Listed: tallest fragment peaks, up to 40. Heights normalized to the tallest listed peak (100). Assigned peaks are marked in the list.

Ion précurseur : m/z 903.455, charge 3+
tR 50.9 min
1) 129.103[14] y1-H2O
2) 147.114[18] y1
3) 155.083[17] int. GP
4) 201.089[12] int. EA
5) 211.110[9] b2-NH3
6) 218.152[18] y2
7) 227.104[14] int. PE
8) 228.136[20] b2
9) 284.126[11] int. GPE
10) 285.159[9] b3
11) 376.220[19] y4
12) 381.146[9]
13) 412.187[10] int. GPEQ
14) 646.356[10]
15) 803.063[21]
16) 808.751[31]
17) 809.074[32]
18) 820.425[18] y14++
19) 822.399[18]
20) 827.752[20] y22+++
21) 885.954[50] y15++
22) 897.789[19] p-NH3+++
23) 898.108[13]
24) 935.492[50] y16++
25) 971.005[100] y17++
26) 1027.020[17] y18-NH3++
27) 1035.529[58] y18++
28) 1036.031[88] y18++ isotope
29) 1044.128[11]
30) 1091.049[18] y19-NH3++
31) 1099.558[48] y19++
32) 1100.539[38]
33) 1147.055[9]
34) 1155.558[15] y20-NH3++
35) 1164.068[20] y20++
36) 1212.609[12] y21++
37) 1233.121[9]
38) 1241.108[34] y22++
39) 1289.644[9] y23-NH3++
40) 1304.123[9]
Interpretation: LNGPEQEAVMNLAEEYRQFISAAK
Est. probability: 99%
Calculated mass: 2707.3276 Da | Share of listed intensity explained: 78% | Cleavages seen: 12 of 23 | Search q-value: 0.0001 | Observed mass: 2707.343 Da | Stretches of unproven order: L1-N2, N11-I20, S21-A22

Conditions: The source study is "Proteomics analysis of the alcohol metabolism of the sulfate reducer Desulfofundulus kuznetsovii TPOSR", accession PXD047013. The sample is from Desulfofundulus sp. TPOSR. The sample: strain: TPOSR (DSM 110707); genome: GCF_011393055.1; material: cells; treatment: lactate (20 mM) as electron donor; time: mid-exponential phase. Protein cleavage by trypsin. Spectra were acquired by HCD fragmentation; the instrument was Orbitrap Exploris 480.